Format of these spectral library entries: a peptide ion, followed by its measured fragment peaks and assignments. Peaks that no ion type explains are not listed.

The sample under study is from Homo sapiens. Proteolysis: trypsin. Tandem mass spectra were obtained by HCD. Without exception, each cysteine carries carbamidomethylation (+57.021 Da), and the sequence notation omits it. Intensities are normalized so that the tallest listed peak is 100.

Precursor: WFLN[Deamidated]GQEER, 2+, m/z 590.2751
120.081 -> 9.0 (immonium F)
159.091 -> 49.4 (immonium W)
175.119 -> 13.6 (y1)
301.114 -> 3.1 (int. N[Deamidated]GQ)
304.161 -> 14.6 (y2)
306.160 -> 61.6 (a2)
334.154 -> 21.5 (b2)
433.203 -> 2.8 (y3)
561.260 -> 3.8 (y4)
601.255 -> 3.3 (y5-NH3)
618.283 -> 59.1 (y5)
715.304 -> 5.4 (y6-H2O)
716.283 -> 12.4 (y6-NH3)
733.310 -> 86.7 (y6)
828.385 -> 4.7 (y7-H2O)
829.368 -> 7.7 (y7-NH3)
846.394 -> 100.0 (y7)
975.452 -> 2.0 (y8-H2O)
993.462 -> 27.4 (y8)
Estimated confidence: 0.99

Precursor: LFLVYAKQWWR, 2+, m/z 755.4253
120.082 -> 36.5 (immonium F)
136.077 -> 7.4 (immonium Y)
175.120 -> 16.4 (y1)
185.166 -> 12.5 (int. LV-CO)
200.141 -> 2.9 (int. AK)
213.161 -> 7.0 (int. LV)
233.166 -> 66.0 (a2)
235.146 -> 4.3 (int. VY-CO)
261.161 -> 99.3 (b2)
263.140 -> 4.1 (int. VY)
344.173 -> 3.4 (y2-NH3)
360.230 -> 4.8 (int. FLV)
361.200 -> 7.1 (y2)
374.246 -> 34.8 (b3)
376.224 -> 3.7 (int. LVY)
402.225 -> 1.9 (y5^2+)
437.741 -> 3.6 (y6^2+)
473.315 -> 3.9 (b4)
519.272 -> 9.4 (y7^2+)
547.282 -> 14.9 (y3)
568.806 -> 6.6 (y8^2+)
625.348 -> 7.4 (y9^2+)
657.327 -> 3.6 (y4-H2O)
658.317 -> 5.5 (y4-NH3)
675.339 -> 31.6 (y4)
803.435 -> 30.0 (y5)
857.446 -> 3.4 (y6-NH3)
874.472 -> 52.1 (y6)
1020.505 -> 5.2 (y7-NH3)
1037.537 -> 100.0 (y7)
1136.608 -> 41.2 (y8)
1249.692 -> 22.4 (y9)
Estimated confidence: 0.99

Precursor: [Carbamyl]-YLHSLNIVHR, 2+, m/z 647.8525
207.076 -> 21.7 (b1)
251.151 -> 8.1 (int. LH)
312.177 -> 11.8 (y2)
411.245 -> 9.8 (y3)
457.217 -> 13.6 (b3)
479.271 -> 23.8 (y8-H2O^2+)
488.277 -> 85.4 (y8^2+)
535.813 -> 7.9 (y9-H2O^2+)
544.249 -> 7.4 (b4)
544.818 -> 20.8 (y9^2+)
638.371 -> 24.9 (y5)
638.850 -> 13.9 (precursor-H2O^2+)
639.337 -> 24.8 (precursor-NH3^2+)
751.455 -> 24.8 (y6)
821.467 -> 6.9 (y7-NH3)
838.487 -> 100.0 (y7)
975.546 -> 38.5 (y8)
Estimated confidence: 0.99

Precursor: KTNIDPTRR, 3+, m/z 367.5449
112.087 -> 2.3 (immonium R-NH3)
175.120 -> 24.8 (y1)
198.088 -> 1.4 (int. TN-H2O)
199.109 -> 4.5 (int. PT)
200.140 -> 4.9 (int. NI-CO)
216.099 -> 12.0 (int. TN)
228.135 -> 2.1 (int. NI)
256.159 -> 4.6 (y4-H2O^2+)
256.652 -> 9.0 (y4-NH3^2+)
265.165 -> 100.0 (y4^2+)
327.169 -> 2.0 (b3-NH3)
343.161 -> 2.1 (int. NID)
344.196 -> 1.4 (b3)
355.209 -> 4.8 (int. PTR)
415.243 -> 5.5 (y3-NH3)
432.270 -> 1.9 (y3)
436.241 -> 4.7 (y7^2+)
444.208 -> 1.7 (int. TNID)
486.767 -> 12.7 (y8^2+)
512.298 -> 8.7 (y4-NH3)
529.324 -> 11.6 (y4)
555.284 -> 1.6 (b5-NH3)
572.307 -> 5.4 (b5)
Estimated confidence: 0.99